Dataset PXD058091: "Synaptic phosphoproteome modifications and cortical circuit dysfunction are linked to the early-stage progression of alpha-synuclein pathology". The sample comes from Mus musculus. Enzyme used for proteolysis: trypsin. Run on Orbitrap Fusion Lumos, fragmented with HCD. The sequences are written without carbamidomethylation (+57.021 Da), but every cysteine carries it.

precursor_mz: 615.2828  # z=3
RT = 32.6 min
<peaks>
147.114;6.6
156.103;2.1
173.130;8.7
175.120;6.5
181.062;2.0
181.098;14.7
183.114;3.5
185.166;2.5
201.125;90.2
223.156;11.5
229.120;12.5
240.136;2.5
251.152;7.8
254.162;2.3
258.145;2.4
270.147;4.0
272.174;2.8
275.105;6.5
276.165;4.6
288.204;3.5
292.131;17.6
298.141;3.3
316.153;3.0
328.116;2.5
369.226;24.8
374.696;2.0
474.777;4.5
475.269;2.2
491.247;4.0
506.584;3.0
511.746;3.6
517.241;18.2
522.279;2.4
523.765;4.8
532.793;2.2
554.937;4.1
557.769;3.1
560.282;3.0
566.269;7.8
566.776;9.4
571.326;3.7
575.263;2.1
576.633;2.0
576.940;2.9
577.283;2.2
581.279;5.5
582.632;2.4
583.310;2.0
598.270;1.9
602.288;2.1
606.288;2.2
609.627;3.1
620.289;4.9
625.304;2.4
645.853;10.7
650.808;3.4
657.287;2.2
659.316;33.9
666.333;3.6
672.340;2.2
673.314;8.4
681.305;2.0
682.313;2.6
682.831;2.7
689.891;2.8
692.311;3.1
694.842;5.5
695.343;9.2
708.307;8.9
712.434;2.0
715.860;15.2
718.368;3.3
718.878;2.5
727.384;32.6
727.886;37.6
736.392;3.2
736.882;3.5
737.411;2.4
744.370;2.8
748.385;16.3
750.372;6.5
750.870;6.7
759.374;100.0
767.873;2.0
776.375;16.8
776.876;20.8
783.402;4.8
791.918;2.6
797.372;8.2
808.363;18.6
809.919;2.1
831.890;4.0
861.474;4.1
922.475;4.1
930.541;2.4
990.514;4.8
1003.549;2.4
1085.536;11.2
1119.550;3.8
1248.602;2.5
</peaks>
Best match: DISIS[Phospho]EEEIKESQEK, probability 0.99
Elemental formula: C73H123N18O35P; Calculated mass: 1842.8136 Da; Organism: Mus musculus; Observed mass: 1842.827 Da; Order not shown by the fragments: S12-E14
Matched peaks: 147.114 -> y1, 491.247 -> y4, 620.289 -> y5, 748.385 -> y6, 374.696 -> y6++, 861.474 -> y7, 990.514 -> y8, 1119.550 -> y9, 560.282 -> y9++, 1248.602 -> y10, 708.307 -> y11++, 808.363 -> y13++, 576.940 -> y14+++, 229.120 -> b2, 316.153 -> b3, 258.145 -> y2-H2O, 602.288 -> y5-H2O, 659.316 -> y11-H3PO4++, 715.860 -> y12-H3PO4++, 759.374 -> y13-H3PO4++, 298.141 -> b3-H2O, 201.125 -> a2